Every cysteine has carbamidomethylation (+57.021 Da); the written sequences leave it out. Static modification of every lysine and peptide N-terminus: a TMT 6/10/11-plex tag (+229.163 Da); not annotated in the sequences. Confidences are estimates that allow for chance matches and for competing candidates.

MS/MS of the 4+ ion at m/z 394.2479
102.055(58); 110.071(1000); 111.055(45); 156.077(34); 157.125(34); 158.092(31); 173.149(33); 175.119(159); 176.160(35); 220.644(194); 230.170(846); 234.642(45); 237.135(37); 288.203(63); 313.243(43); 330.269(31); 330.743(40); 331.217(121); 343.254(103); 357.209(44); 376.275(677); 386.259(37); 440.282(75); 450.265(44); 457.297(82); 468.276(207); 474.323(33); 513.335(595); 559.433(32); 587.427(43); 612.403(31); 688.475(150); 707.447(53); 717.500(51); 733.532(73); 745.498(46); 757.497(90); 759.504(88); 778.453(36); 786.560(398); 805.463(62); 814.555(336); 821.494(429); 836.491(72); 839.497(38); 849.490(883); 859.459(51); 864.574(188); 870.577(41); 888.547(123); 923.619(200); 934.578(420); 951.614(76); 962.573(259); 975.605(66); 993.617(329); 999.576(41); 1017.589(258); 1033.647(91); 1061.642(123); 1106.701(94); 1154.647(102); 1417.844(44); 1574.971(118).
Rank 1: THLEMKK, probability 99%
Modifications: only the fixed ones | Chemical formula: C62[13C]12H127N14[15N]3O17S | Share of listed intensity explained: 37% | Bond coverage: 6 of 6 | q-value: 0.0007 | Order not fixed by the main ion series: none
Peak assignments: imm H at 110.071, whole tag at 230.170, y1 at 376.275, y4 at 993.617, b2 at 468.276, y3 at 864.574, b1 at 331.217, y5 at 1106.701, a2 at 440.282, y2 at 733.532, y4-H2O at 975.605, imm E at 102.055, b2^2 at 234.642, b2-H2O at 450.265

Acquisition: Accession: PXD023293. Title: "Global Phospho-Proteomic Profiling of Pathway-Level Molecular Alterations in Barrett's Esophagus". Organism: Homo sapiens. Experimental condition: material: esophageal biopsy; multiplexed: Barrett's esophagus, paired adjacent normal and non-Barrett's control biopsies. Digestion was done with trypsin. Mass spectrometer used: Q Exactive HF-X. Fragment m/z values are singly charged equivalents where a charge could be assigned, and as recorded otherwise.